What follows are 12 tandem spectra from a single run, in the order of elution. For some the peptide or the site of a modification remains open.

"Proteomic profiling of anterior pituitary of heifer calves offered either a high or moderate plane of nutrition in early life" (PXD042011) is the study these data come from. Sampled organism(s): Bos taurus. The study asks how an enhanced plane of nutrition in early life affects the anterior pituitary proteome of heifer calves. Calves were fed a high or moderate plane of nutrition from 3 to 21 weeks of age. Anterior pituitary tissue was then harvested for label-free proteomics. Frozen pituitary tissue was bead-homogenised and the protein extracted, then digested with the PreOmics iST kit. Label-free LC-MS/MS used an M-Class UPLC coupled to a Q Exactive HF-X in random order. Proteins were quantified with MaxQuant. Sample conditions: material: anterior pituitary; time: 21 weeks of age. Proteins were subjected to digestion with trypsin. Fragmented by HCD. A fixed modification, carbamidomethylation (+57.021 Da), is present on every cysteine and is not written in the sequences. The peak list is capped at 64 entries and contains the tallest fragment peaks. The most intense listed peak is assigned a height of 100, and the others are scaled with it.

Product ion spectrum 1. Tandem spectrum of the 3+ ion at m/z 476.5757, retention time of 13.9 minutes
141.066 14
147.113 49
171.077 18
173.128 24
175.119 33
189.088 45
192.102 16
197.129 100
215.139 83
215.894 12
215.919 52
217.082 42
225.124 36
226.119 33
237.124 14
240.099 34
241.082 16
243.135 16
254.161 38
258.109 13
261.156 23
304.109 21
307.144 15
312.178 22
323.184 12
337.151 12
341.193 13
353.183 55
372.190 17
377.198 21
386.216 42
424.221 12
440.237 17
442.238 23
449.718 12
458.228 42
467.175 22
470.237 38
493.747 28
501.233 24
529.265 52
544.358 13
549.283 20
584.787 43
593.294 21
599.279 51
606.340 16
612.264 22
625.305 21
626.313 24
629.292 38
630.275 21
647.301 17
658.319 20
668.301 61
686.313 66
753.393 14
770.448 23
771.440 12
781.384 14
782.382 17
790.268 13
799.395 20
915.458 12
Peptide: ELQAAPREEQEK (90%)
Mods: none
Monoisotopic mass: 1426.7052 Da
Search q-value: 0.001
Order not fixed by the main ion series: E1-L2, P6-E11
Marked peaks:
141.066 14 ?
147.113 49 y1+
171.077 18 ?
173.128 24 ?
175.119 33 ?
189.088 45 ?
192.102 16 ?
197.129 100 ?
215.139 83 a2+
215.894 12 ?
215.919 52 ?
217.082 42 ?
225.124 36 b2-H2O+
226.119 33 ?
237.124 14 ?
240.099 34 ?
241.082 16 ?
243.135 16 b2+
254.161 38 ?
258.109 13 ?
261.156 23 ?
304.109 21 ?
307.144 15 ?
312.178 22 ?
323.184 12 ?
337.151 12 ?
341.193 13 ?
353.183 55 b3-H2O+
372.190 17 ?
377.198 21 ?
386.216 42 ?
424.221 12 b4-H2O+
440.237 17 ?
442.238 23 b4+
449.718 12 y7-NH3++
458.228 42 y7++
467.175 22 ?
470.237 38 ?
493.747 28 y8++
501.233 24 ?
529.265 52 y9++
544.358 13 ?
549.283 20 ?
584.787 43 y10-NH3++
593.294 21 y10++
599.279 51 ?
606.340 16 ?
612.264 22 ?
625.305 21 ?
626.313 24 ?
629.292 38 ?
630.275 21 ?
647.301 17 ?
658.319 20 ?
668.301 61 ?
686.313 66 ?
753.393 14 ?
770.448 23 ?
771.440 12 ?
781.384 14 ?
782.382 17 ?
790.268 13 ?
799.395 20 ?
915.458 12 y7+

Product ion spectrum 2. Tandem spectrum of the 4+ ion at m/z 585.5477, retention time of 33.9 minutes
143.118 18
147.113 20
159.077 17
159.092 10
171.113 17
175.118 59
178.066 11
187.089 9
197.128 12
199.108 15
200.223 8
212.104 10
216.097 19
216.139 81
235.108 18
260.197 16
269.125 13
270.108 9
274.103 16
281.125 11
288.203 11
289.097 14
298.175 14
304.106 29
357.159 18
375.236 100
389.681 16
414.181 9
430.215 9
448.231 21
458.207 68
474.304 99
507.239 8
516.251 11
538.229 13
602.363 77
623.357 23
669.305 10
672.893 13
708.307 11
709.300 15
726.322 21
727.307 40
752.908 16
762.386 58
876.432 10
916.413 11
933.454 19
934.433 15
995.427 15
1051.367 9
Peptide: SADFQTNACVTAARPVPQHIR (90%)
Mods: only the fixed ones
Monoisotopic mass: 2338.1600 Da
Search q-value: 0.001
Order not fixed by the main ion series: S1-A2, F4-A8, T11-H19
Marked peaks:
143.118 18 ?
147.113 20 ?
159.077 17 b2+
159.092 10 ?
171.113 17 ?
175.118 59 y1+
178.066 11 ?
187.089 9 ?
197.128 12 ?
199.108 15 ?
200.223 8 ?
212.104 10 ?
216.097 19 ?
216.139 81 ?
235.108 18 ?
260.197 16 ?
269.125 13 ?
270.108 9 ?
274.103 16 b3+
281.125 11 ?
288.203 11 y2+
289.097 14 ?
298.175 14 ?
304.106 29 ?
357.159 18 ?
375.236 100 ?
389.681 16 ?
414.181 9 ?
430.215 9 ?
448.231 21 ?
458.207 68 ?
474.304 99 ?
507.239 8 ?
516.251 11 ?
538.229 13 ?
602.363 77 ?
623.357 23 y11++
669.305 10 ?
672.893 13 y12++
708.307 11 ?
709.300 15 ?
726.322 21 ?
727.307 40 ?
752.908 16 y13++
762.386 58 ?
876.432 10 ?
916.413 11 ?
933.454 19 ?
934.433 15 ?
995.427 15 ?
1051.367 9 ?

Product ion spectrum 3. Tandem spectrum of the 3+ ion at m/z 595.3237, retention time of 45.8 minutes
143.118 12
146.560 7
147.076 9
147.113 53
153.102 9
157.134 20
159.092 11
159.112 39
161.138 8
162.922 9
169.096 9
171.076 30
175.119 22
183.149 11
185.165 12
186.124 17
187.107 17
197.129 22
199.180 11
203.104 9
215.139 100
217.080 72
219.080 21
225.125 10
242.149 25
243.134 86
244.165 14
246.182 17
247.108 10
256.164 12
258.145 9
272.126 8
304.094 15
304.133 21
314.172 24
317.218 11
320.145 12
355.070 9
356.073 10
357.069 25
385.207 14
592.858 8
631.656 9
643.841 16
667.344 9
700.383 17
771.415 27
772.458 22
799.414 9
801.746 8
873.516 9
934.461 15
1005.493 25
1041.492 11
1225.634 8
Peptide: LEAAIADAEQRGELAVK (99%)
Mods: none
Monoisotopic mass: 1782.9476 Da
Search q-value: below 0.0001
Order not fixed by the main ion series: L1-E2, A6-Q10, R11-G12, E13-L14
Marked peaks:
143.118 12 ?
146.560 7 ?
147.076 9 ?
147.113 53 y1+
153.102 9 ?
157.134 20 ?
159.092 11 ?
159.112 39 y3++
161.138 8 ?
162.922 9 ?
169.096 9 ?
171.076 30 ?
175.119 22 ?
183.149 11 ?
185.165 12 ?
186.124 17 ?
187.107 17 ?
197.129 22 ?
199.180 11 ?
203.104 9 ?
215.139 100 a2+
217.080 72 ?
219.080 21 ?
225.125 10 b2-H2O+
242.149 25 ?
243.134 86 b2+
244.165 14 ?
246.182 17 y2+
247.108 10 ?
256.164 12 AAI internal
258.145 9 ?
272.126 8 EAA internal
304.094 15 ?
304.133 21 ?
314.172 24 b3+
317.218 11 y3+
320.145 12 ?
355.070 9 ?
356.073 10 ?
357.069 25 ?
385.207 14 b4+
592.858 8 ?
631.656 9 ?
643.841 16 y12++
667.344 9 ?
700.383 17 y13++
771.415 27 y15++
772.458 22 y7+
799.414 9 ?
801.746 8 ?
873.516 9 ?
934.461 15 ?
1005.493 25 ?
1041.492 11 ?
1225.634 8 b12+

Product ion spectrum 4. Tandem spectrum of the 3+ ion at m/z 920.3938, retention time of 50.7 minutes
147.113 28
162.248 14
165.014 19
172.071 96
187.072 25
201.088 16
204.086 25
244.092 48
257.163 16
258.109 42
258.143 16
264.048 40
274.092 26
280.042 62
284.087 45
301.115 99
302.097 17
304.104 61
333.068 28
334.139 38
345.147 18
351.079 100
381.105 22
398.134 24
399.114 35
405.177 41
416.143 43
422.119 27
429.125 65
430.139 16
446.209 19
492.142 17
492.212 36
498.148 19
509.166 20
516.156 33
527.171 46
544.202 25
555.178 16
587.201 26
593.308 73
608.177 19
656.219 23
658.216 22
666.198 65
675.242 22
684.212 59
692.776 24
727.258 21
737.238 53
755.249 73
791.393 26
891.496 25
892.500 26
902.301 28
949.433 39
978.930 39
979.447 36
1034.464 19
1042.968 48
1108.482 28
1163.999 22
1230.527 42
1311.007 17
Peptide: NGEDQMQDMEFVETRPSGDGNFQK (90%)
Mods: none
Monoisotopic mass: 2758.1599 Da
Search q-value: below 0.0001
Order not fixed by the main ion series: N1-G2, D8-E10, F11-R15, P16-D19, G20-Q23
Marked peaks:
147.113 28 y1+
162.248 14 ?
165.014 19 ?
172.071 96 b2+
187.072 25 ?
201.088 16 ?
204.086 25 ?
244.092 48 ?
257.163 16 y2-H2O+
258.109 42 ?
258.143 16 y2-NH3+
264.048 40 ?
274.092 26 ?
280.042 62 ?
284.087 45 b3-NH3+
301.115 99 b3+
302.097 17 GED internal
304.104 61 ?
333.068 28 ?
334.139 38 ?
345.147 18 ?
351.079 100 ?
381.105 22 ?
398.134 24 b4-H2O+
399.114 35 b4-NH3+
405.177 41 ?
416.143 43 b4+
422.119 27 ?
429.125 65 ?
430.139 16 ?
446.209 19 ?
492.142 17 ?
492.212 36 ?
498.148 19 ?
509.166 20 ?
516.156 33 ?
527.171 46 b5-NH3+
544.202 25 b5+
555.178 16 ?
587.201 26 ?
593.308 73 y5+
608.177 19 ?
656.219 23 ?
658.216 22 b6-NH3+
666.198 65 ?
675.242 22 b6+
684.212 59 ?
692.776 24 ?
727.258 21 ?
737.238 53 ?
755.249 73 ?
791.393 26 y14++
891.496 25 ?
892.500 26 ?
902.301 28 ?
949.433 39 y9+
978.930 39 y17++
979.447 36 ?
1034.464 19 y18-NH3++
1042.968 48 y18++
1108.482 28 y19++
1163.999 22 y20-NH3++
1230.527 42 ?
1311.007 17 ?

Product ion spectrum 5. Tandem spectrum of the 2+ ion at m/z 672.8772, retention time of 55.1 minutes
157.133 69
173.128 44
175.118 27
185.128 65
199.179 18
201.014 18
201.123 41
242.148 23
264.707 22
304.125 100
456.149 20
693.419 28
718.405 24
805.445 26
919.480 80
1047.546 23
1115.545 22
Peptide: ALLQNSSLTELR (99%)
Mods: none
Monoisotopic mass: 1343.7409 Da
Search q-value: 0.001
Order not fixed by the main ion series: A1-L2, S7-L11
Marked peaks:
157.133 69 a2+
173.128 44 SL-CO internal
175.118 27 y1+
185.128 65 b2+
199.179 18 ?
201.014 18 ?
201.123 41 SL internal
242.148 23 LQ internal
264.707 22 ?
304.125 100 ?
456.149 20 ?
693.419 28 ?
718.405 24 y6+
805.445 26 y7+
919.480 80 y8+
1047.546 23 y9+
1115.545 22 ?

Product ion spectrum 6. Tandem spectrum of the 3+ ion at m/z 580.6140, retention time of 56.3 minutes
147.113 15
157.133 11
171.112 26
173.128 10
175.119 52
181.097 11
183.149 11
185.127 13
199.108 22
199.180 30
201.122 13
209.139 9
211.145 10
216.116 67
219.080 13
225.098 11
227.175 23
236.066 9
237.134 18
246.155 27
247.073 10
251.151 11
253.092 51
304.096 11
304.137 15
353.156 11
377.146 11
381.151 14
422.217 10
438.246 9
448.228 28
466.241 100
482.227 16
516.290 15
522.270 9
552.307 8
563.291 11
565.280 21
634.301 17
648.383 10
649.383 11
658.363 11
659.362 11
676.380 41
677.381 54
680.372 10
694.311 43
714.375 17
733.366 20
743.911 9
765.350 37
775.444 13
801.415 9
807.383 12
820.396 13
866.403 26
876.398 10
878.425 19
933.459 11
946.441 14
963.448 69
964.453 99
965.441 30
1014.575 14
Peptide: EHPGVNVEALAEESMK (90%)
Mods: none
Monoisotopic mass: 1738.8196 Da
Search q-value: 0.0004
Order not fixed by the main ion series: E1-N6, A11-M15
Marked peaks:
147.113 15 y1+
157.133 11 ?
171.112 26 ?
173.128 10 ?
175.119 52 ?
181.097 11 ?
183.149 11 ?
185.127 13 ?
199.108 22 ?
199.180 30 ?
201.122 13 ?
209.139 9 ?
211.145 10 ?
216.116 67 ?
219.080 13 ?
225.098 11 ?
227.175 23 ?
236.066 9 ?
237.134 18 ?
246.155 27 ?
247.073 10 ?
251.151 11 ?
253.092 51 ?
304.096 11 ?
304.137 15 ?
353.156 11 ?
377.146 11 ?
381.151 14 ?
422.217 10 ?
438.246 9 ?
448.228 28 ?
466.241 100 ?
482.227 16 ?
516.290 15 ?
522.270 9 ?
552.307 8 ?
563.291 11 ?
565.280 21 ?
634.301 17 b6+
648.383 10 ?
649.383 11 ?
658.363 11 ?
659.362 11 ?
676.380 41 ?
677.381 54 ?
680.372 10 ?
694.311 43 y6+
714.375 17 ?
733.366 20 b7+
743.911 9 ?
765.350 37 ?
775.444 13 ?
801.415 9 ?
807.383 12 y7+
820.396 13 ?
866.403 26 ?
876.398 10 ?
878.425 19 y8+
933.459 11 b9+
946.441 14 ?
963.448 69 ?
964.453 99 ?
965.441 30 ?
1014.575 14 ?
Probably mixed in: HGGTIPIVPTAEFQDR (3+, m/z 579.97): y1+ 175.119, b4+ 353.156, b5+ 466.241, b7+ 676.380, y7+ 866.403

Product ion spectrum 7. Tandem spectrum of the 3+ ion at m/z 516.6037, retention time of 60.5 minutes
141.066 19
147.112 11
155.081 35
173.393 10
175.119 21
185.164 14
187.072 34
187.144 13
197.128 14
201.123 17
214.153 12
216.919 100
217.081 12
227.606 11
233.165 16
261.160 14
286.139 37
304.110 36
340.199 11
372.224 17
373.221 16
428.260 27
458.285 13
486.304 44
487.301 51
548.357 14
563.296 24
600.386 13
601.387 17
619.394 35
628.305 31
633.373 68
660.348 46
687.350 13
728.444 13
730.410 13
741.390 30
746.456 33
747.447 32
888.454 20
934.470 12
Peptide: EGLRGDIFPGPSFR (90%)
Mods: none
Monoisotopic mass: 1546.7892 Da
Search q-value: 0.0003
Order not fixed by the main ion series: E1-G2, L3-D6, G10-F13
Marked peaks:
141.066 19 ?
147.112 11 ?
155.081 35 ?
173.393 10 ?
175.119 21 y1+
185.164 14 ?
187.072 34 b2+
187.144 13 ?
197.128 14 ?
201.123 17 ?
214.153 12 ?
216.919 100 ?
217.081 12 ?
227.606 11 ?
233.165 16 ?
261.160 14 ?
286.139 37 GDI internal
304.110 36 ?
340.199 11 ?
372.224 17 ?
373.221 16 ?
428.260 27 ?
458.285 13 ?
486.304 44 ?
487.301 51 ?
548.357 14 ?
563.296 24 y5+
600.386 13 ?
601.387 17 ?
619.394 35 ?
628.305 31 b6+
633.373 68 ?
660.348 46 y6+
687.350 13 b13++
728.444 13 ?
730.410 13 ?
741.390 30 b7+
746.456 33 ?
747.447 32 ?
888.454 20 b8+
934.470 12 ?

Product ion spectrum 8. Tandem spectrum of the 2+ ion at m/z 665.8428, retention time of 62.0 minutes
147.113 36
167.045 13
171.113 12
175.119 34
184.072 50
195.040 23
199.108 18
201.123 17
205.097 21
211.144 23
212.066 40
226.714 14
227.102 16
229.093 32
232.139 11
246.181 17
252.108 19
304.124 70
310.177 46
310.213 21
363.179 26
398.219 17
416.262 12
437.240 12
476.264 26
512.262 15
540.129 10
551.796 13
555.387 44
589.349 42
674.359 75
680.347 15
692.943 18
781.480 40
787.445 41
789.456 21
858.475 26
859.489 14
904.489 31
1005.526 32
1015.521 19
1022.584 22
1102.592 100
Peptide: NNPTDSILLMGR (99%)
Mods: none
Monoisotopic mass: 1329.6711 Da
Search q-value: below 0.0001
Order not fixed by the main ion series: S6-I7
Marked peaks:
147.113 36 ?
167.045 13 ?
171.113 12 ?
175.119 34 y1+
184.072 50 ?
195.040 23 ?
199.108 18 ?
201.123 17 ?
205.097 21 ?
211.144 23 ?
212.066 40 b2-NH3+
226.714 14 ?
227.102 16 ?
229.093 32 b2+
232.139 11 y2+
246.181 17 ?
252.108 19 ?
304.124 70 ?
310.177 46 ?
310.213 21 ?
363.179 26 y3+
398.219 17 ?
416.262 12 ?
437.240 12 ?
476.264 26 y4+
512.262 15 ?
540.129 10 ?
551.796 13 y10++
555.387 44 ?
589.349 42 y5+
674.359 75 ?
680.347 15 ?
692.943 18 ?
781.480 40 ?
787.445 41 ?
789.456 21 y7+
858.475 26 ?
859.489 14 ?
904.489 31 y8+
1005.526 32 y9+
1015.521 19 ?
1022.584 22 ?
1102.592 100 y10+

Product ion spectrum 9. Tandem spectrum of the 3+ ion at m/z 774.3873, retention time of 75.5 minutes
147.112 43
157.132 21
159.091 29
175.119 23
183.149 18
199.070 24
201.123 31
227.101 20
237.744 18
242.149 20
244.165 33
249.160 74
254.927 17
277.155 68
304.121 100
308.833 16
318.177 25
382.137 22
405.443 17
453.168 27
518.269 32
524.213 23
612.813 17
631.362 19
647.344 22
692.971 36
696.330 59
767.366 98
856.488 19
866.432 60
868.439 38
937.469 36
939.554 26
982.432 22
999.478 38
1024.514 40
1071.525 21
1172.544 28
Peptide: LPDLSLDNMIGQSAVAGEEHPK (90%)
Mods: none
Monoisotopic mass: 2320.1369 Da
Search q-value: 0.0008
Order not fixed by the main ion series: L1-N8, I10-S13, G17-H20
Marked peaks:
147.112 43 y1+
157.132 21 ?
159.091 29 ?
175.119 23 ?
183.149 18 a2+
199.070 24 ?
201.123 31 ?
227.101 20 ?
237.744 18 ?
242.149 20 AVA internal
244.165 33 y2+
249.160 74 ?
254.927 17 ?
277.155 68 ?
304.121 100 ?
308.833 16 ?
318.177 25 ?
382.137 22 ?
405.443 17 ?
453.168 27 GEEH internal
518.269 32 ?
524.213 23 ?
612.813 17 ?
631.362 19 ?
647.344 22 ?
692.971 36 ?
696.330 59 y6+
767.366 98 y7+
856.488 19 ?
866.432 60 y8+
868.439 38 b8+
937.469 36 y9+
939.554 26 ?
982.432 22 ?
999.478 38 b9+
1024.514 40 ?
1071.525 21 ?
1172.544 28 ?

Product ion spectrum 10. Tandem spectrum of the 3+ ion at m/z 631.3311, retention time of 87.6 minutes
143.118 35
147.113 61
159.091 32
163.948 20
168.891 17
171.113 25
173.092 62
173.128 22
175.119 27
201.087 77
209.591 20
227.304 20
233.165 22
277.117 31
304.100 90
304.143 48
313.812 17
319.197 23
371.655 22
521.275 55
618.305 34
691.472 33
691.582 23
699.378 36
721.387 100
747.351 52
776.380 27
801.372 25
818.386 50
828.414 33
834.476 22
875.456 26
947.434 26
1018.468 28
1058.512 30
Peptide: NSDRLIEETISIAMATK (90%)
Mods: none
Monoisotopic mass: 1890.9721 Da
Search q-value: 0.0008
Order not fixed by the main ion series: N1-I6, E8-T9, S11-I12, A13-M14, A15-T16
Marked peaks:
143.118 35 ?
147.113 61 y1+
159.091 32 ?
163.948 20 ?
168.891 17 ?
171.113 25 ?
173.092 62 ?
173.128 22 ?
175.119 27 ?
201.087 77 ?
209.591 20 ?
227.304 20 ?
233.165 22 ?
277.117 31 ?
304.100 90 ?
304.143 48 ?
313.812 17 ?
319.197 23 y3+
371.655 22 ?
521.275 55 y5+
618.305 34 ?
691.472 33 ?
691.582 23 ?
699.378 36 b6+
721.387 100 y7+
747.351 52 ?
776.380 27 ?
801.372 25 ?
818.386 50 ?
828.414 33 b7+
834.476 22 y8+
875.456 26 ?
947.434 26 ?
1018.468 28 ?
1058.512 30 b9+
Probably mixed in: AELEYGLVAEAEAEAAEK (3+, m/z 631.64): b2+ 201.087, y6+ 618.305, y7+ 747.351, b7+ 776.380, y8+ 818.386, b8+ 875.456, y9+ 947.434, y10+ 1018.468

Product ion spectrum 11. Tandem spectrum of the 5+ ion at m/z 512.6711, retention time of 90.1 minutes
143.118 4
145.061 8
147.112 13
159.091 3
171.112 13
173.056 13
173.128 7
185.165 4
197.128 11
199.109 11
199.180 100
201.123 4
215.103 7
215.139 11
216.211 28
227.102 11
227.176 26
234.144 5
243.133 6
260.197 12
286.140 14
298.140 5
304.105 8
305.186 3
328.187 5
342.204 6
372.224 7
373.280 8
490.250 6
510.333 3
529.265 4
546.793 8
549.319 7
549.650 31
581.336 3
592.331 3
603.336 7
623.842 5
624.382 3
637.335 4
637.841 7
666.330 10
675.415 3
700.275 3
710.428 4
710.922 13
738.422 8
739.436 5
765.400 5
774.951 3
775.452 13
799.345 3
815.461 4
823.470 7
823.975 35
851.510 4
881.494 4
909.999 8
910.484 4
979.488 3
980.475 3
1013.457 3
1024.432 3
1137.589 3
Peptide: ELVDTAHSMGITVLLDVVHSHASK (90%)
Mods: none
Monoisotopic mass: 2558.3163 Da
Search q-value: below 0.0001
Order not fixed by the main ion series: E1-L2, D4-V13, D16-V17, S20-H21
Marked peaks:
143.118 4 ?
145.061 8 ?
147.112 13 y1+
159.091 3 ?
171.112 13 ?
173.056 13 ?
173.128 7 ?
185.165 4 ?
197.128 11 ?
199.109 11 ?
199.180 100 ?
201.123 4 ?
215.103 7 ?
215.139 11 a2+
216.211 28 ?
227.102 11 ?
227.176 26 ?
234.144 5 y2+
243.133 6 b2+
260.197 12 ?
286.140 14 ?
298.140 5 ?
304.105 8 ?
305.186 3 y3+
328.187 5 ?
342.204 6 b3+
372.224 7 ?
373.280 8 ?
490.250 6 y9++
510.333 3 ?
529.265 4 y5+
546.793 8 y10++
549.319 7 ?
549.650 31 ?
581.336 3 ?
592.331 3 ?
603.336 7 y11++
623.842 5 ?
624.382 3 ?
637.335 4 ?
637.841 7 ?
666.330 10 y6+
675.415 3 ?
700.275 3 ?
710.428 4 ?
710.922 13 ?
738.422 8 ?
739.436 5 ?
765.400 5 y7+
774.951 3 ?
775.452 13 ?
799.345 3 ?
815.461 4 ?
823.470 7 ?
823.975 35 ?
851.510 4 ?
881.494 4 ?
909.999 8 ?
910.484 4 ?
979.488 3 y9+
980.475 3 ?
1013.457 3 ?
1024.432 3 ?
1137.589 3 ?

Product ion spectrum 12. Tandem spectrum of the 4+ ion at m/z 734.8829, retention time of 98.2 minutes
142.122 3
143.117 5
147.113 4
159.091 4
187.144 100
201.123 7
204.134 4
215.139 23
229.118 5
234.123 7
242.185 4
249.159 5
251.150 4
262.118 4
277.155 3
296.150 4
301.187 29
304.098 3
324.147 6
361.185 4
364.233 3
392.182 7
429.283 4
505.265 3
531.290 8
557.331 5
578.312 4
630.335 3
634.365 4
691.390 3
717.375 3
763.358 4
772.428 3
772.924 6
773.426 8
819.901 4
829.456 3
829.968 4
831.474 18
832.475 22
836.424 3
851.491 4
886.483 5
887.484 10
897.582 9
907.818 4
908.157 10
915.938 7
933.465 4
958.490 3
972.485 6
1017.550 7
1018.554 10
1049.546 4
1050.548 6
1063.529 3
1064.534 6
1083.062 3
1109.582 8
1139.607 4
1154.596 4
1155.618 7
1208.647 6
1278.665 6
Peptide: GGHPPAIQSLLNLLADNRYLTAEETDK (60%)
Marked peaks:
142.122 3 ?
143.117 5 ?
147.113 4 y1+
159.091 4 ?
187.144 100 ?
201.123 7 ?
204.134 4 ?
215.139 23 ?
229.118 5 ?
234.123 7 ?
242.185 4 ?
249.159 5 ?
251.150 4 ?
262.118 4 ?
277.155 3 ?
296.150 4 ?
301.187 29 ?
304.098 3 ?
324.147 6 ?
361.185 4 ?
364.233 3 ?
392.182 7 ?
429.283 4 ?
505.265 3 ?
531.290 8 ?
557.331 5 ?
578.312 4 ?
630.335 3 b7+
634.365 4 ?
691.390 3 ?
717.375 3 ?
763.358 4 y13++
772.428 3 ?
772.924 6 ?
773.426 8 ?
819.901 4 y14++
829.456 3 ?
829.968 4 ?
831.474 18 ?
832.475 22 ?
836.424 3 ?
851.491 4 ?
886.483 5 ?
887.484 10 ?
897.582 9 ?
907.818 4 ?
908.157 10 ?
915.938 7 ?
933.465 4 y16++
958.490 3 ?
972.485 6 ?
1017.550 7 ?
1018.554 10 ?
1049.546 4 ?
1050.548 6 ?
1063.529 3 ?
1064.534 6 ?
1083.062 3 ?
1109.582 8 ?
1139.607 4 ?
1154.596 4 ?
1155.618 7 ?
1208.647 6 ?
1278.665 6 b24-H2O++